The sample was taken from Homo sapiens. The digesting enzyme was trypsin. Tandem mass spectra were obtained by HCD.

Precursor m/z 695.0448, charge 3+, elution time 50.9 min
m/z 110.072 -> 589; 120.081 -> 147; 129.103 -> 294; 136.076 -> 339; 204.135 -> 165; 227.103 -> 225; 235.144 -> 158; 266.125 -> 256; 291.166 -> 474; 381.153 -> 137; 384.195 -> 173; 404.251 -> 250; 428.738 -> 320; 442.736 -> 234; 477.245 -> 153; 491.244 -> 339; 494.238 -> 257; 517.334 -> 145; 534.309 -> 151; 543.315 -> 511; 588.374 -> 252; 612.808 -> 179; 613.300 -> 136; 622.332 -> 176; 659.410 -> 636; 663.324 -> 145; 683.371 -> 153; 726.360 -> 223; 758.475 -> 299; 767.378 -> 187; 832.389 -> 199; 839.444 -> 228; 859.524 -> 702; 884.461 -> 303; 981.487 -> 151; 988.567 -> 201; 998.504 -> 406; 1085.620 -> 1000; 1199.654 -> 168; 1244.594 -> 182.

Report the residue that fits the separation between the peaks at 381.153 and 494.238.
The residue matching the gap of 113.085 is leucine or isoleucine (L/I), residue mass 113.084.

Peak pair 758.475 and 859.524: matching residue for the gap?
The distance between the peaks is 101.049, which fits the residue mass of threonine (T), 101.048.

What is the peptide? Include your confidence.
HQDLKYVNPETVAALLSGK
ID confidence: firm
Other possibilities: none in contention

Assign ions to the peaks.
y2 204.135
y3 291.166
y4 404.251
y5 517.334
y6 588.374
y7 659.410
y8 758.475
y9 859.524
y10 988.567
y11 1085.620
y11^2 543.315
y12 1199.654
b2 266.125
b3 381.153
b4 494.238
b5 622.332
b7 884.461
b7^2 442.736
b8 998.504
b10^2 612.808
b11^2 663.324
y1-H2O 129.103
y11-H2O^2 534.309
b6-H2O 767.378
b6-H2O^2 384.195
b8-NH3 981.487
b8-NH3^2 491.244
internal PE 227.103
imm(H) 110.072
imm(Y) 136.076

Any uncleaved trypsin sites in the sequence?
1 missed, following K5.

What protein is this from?
M-phase inducer phosphatase 3 (CDC25C, P30307), residues 299 to 317.

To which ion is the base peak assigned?
The ion observed at m/z 1085.620 is y11. It represents the last 11 residues (PETVAALLSGK), charge 1+.

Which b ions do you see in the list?
b2, b3, b4, b5, b7, b8, b10 and b11.